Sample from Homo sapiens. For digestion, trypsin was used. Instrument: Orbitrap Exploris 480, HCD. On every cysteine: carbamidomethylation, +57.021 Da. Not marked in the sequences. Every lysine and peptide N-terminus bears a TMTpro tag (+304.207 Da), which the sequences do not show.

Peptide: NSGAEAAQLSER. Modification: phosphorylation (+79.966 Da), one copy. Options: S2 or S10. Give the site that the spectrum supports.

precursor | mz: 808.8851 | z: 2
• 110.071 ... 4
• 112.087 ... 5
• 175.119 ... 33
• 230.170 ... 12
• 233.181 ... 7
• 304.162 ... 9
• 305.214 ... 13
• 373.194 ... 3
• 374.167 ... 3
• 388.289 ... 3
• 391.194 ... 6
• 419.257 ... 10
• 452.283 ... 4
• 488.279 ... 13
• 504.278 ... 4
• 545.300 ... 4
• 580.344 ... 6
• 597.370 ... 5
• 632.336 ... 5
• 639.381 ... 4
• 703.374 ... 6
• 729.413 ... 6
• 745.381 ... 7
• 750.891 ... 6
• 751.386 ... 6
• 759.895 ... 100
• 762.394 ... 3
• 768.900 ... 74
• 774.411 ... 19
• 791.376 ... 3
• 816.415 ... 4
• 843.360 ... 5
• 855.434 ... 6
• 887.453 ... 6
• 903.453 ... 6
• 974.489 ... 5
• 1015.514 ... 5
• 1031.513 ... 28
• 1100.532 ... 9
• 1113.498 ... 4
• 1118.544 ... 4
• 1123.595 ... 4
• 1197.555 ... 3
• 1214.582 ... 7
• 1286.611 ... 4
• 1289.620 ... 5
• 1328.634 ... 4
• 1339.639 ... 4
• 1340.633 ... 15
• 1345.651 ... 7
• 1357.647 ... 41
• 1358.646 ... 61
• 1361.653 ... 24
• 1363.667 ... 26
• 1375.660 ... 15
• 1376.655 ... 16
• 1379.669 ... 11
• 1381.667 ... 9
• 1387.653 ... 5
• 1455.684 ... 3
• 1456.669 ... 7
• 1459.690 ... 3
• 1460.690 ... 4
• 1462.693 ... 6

The peptide is NS[Phospho]GAEAAQLSER, with the modification on S2. ion(s): y6 at 703.374, y7 at 774.411 and y10 at 1031.513 | fits: S2 | does not fit: S10.

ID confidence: confident, 99%
Peaks accounted for:
- imm. R-NH3, 112.087
- y1, 175.119
- y2, 304.162
- tag ion, 305.214
- y3-NH3, 374.167
- y3, 391.194
- b1, 419.257
- b2-H3PO4, 488.279
- y4, 504.278
- b3-H3PO4, 545.300
- y5, 632.336
- y6, 703.374
- b5-H3PO4, 745.381
- prec-H3PO4^2+, 759.895
- y7, 774.411
- b6-H3PO4, 816.415
- b5, 843.360
- b7-H3PO4, 887.453
- y8, 903.453
- y9, 974.489
- b8-H3PO4, 1015.514
- y10, 1031.513
- y11-H3PO4, 1100.532
- b8, 1113.498